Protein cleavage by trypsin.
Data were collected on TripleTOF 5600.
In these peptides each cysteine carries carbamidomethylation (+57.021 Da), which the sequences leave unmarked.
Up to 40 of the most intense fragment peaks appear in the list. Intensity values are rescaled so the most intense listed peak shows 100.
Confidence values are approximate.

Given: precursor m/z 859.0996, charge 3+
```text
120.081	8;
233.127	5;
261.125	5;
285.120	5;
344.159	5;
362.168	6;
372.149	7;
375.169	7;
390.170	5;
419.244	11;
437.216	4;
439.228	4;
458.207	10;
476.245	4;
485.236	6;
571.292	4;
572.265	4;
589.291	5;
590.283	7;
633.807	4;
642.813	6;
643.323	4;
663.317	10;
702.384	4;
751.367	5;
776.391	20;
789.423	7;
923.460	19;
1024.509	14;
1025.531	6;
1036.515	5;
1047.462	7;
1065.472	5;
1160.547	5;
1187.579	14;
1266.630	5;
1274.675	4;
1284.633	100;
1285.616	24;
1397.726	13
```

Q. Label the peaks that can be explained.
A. imm(F) = 120.081 | PY-28 internal = 233.127 | PY internal = 261.125 | b(3)-18 = 285.120 | a(4) = 362.168 | b(4)-18 = 372.149 | PYN internal = 375.169 | b(4) = 390.170 | y(3) = 419.244 | b(5)-18 = 485.236 | b(6)-18 = 572.265 | b(6) = 590.283 | y(10)-18^2+ = 633.807 | y(10)^2+ = 642.813 | y(5) = 663.317 | PYNTLL internal = 702.384 | PYTFLE internal = 751.367 | y(6) = 776.391 | y(7) = 923.460 | y(8) = 1024.509 | b(10)-18 = 1047.462 | b(10) = 1065.472 | b(11)-18 = 1160.547 | y(9) = 1187.579 | y(10)-18 = 1266.630 | y(10) = 1284.633 | y(11) = 1397.726

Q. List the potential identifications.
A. SSQSLSPYNTLLPYTFLEDMIR (prob. 99%)